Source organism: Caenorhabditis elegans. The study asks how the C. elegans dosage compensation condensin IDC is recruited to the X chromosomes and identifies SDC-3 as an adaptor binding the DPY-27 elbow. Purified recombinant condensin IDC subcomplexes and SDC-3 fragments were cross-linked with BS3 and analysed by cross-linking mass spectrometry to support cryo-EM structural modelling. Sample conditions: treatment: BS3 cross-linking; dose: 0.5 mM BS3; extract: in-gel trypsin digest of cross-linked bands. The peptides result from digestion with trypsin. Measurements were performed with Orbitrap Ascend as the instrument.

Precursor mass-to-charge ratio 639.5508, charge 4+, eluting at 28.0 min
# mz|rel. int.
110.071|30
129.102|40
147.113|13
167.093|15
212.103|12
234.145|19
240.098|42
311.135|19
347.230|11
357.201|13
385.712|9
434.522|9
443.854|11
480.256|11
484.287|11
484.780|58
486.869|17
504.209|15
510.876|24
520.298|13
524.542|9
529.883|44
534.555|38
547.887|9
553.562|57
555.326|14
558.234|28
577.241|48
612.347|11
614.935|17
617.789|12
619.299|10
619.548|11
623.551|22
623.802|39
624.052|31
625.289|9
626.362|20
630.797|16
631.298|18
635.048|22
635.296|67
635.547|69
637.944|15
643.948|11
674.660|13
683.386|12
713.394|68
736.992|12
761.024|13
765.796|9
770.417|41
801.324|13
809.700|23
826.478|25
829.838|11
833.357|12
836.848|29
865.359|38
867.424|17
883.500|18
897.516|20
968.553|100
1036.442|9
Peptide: KM(+15.99)EESRDDQH(+57.02)EEAALSAAHLSK (35%); or KM(+15.99)EESRDDQHE(+57.02)EAALSAAHLSK (15%); or KM(+15.99)EESRDDQHEE(+57.02)AALSAAHLSK (15%); or anything else (35%)
Observed mass: 2554.174 Da
Annotated peaks (best match):
  110.071 imm(H)
  129.102 y1-H2O
  147.113 y1
  234.145 y2
  311.135 b5 2+
  347.230 y3
  357.201 y7 2+
  443.854 b10 3+
  484.287 y4
  484.780 y10 2+
  486.869 b11 3+
  504.209 b8 2+
  529.883 b12 3+
  553.562 b13 3+
  555.326 y5
  577.241 b14 3+
  614.935 b15 3+
  623.551 precursor-CH4SO 4+
  623.802 precursor-CH4SO 4+ M+1
  624.052 precursor-CH4SO 4+ M+2
  626.362 y6
  635.048 precursor-H2O 4+
  635.296 precursor-NH3 4+
  635.547 precursor-NH3 4+ M+1
  643.948 b16 3+
  674.660 y18 3+
  713.394 y7
  736.992 b19 3+
  809.700 y21 3+
  826.478 y8
  829.838 b13 2+
  865.359 b14 2+
  897.516 y9
  968.553 y10